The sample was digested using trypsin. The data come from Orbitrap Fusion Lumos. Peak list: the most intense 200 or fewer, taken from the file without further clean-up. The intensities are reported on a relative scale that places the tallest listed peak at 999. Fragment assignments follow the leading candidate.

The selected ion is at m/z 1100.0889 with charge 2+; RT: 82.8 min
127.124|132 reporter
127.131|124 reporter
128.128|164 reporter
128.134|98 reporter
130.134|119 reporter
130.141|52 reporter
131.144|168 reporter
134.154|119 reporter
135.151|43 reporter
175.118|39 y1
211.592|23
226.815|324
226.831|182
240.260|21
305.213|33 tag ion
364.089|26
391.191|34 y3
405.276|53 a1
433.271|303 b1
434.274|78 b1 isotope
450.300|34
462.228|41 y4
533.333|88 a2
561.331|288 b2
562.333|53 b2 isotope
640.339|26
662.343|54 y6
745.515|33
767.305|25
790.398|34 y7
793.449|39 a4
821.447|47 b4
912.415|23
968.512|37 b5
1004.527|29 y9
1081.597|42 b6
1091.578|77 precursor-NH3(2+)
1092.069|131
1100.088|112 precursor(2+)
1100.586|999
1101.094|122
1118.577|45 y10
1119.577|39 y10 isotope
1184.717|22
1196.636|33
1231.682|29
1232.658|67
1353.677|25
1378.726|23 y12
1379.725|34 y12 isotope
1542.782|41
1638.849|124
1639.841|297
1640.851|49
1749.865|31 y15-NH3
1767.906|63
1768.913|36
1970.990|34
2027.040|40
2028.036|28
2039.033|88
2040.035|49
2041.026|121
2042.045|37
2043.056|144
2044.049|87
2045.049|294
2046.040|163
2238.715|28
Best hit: [+304.2071]-QQPYFLNTLQTVASER, 99%
PTMs: a TMTpro tag on the N-terminus
Theoretical neutral mass: 2198.1656 Da
Precursor error: -1.1 ppm
Share of listed intensity explained: 41%
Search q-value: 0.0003
Observed mass: 2198.163 Da